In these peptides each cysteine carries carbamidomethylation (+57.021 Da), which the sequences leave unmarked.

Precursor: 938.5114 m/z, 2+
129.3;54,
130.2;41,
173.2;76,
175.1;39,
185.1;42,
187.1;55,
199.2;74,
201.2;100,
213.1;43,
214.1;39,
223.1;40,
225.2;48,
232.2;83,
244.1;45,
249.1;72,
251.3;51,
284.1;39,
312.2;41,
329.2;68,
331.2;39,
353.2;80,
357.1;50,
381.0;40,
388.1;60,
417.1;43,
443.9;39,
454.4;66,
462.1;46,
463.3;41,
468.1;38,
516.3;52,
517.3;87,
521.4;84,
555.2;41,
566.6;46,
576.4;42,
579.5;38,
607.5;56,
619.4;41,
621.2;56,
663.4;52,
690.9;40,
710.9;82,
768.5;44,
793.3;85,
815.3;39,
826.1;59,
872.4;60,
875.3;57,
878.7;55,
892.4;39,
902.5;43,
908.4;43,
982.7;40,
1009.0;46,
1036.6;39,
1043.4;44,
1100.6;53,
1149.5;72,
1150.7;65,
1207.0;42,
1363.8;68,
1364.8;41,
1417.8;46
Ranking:
1. SLQIATLLQDYLEGVGR (prob. 0.99)
Mods: none; Molecular formula: C83H138N22O27; Error: -1.0 ppm; Intensity explained: 30%; Cleavages seen: 12 of 16; Protein match: Ankyrin repeat and sterile alpha motif domain-containing protein 1B (Anks1b, P0C6S7); Location: 274-290; Neutral mass: 1875.008 Da; Order not fixed by the main ion series: S1-L2, I4-A5, T6-L7, Y11-L12
Annotated peaks: 175.1 -> y1 +R | 232.2 -> y2 +G | 331.2 -> y3 +V | 388.1 -> y4 +G | 517.3 -> y5 +E | 793.3 -> y7 +YL | 908.4 -> y8 +D | 1036.6 -> y9 +Q | 1149.5 -> y10 +L | 1363.8 -> y12 +TL | 201.2 -> b2 +SL | 329.2 -> b3 +Q | 312.2 -> b3-NH3 | 173.2 -> a2 | 1150.7 -> y10 M+1 | 1364.8 -> y12 M+1

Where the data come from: Sample: Rattus norvegicus. Sample conditions: material: cortical neuron lysate; time: 7 days in vitro; extract: GST-14-3-3 epsilon pull-down. Enzyme used for proteolysis: trypsin. Source instrument: Orbitrap Fusion. Low-resolution MS/MS; allow 0.5 m/z on fragment masses.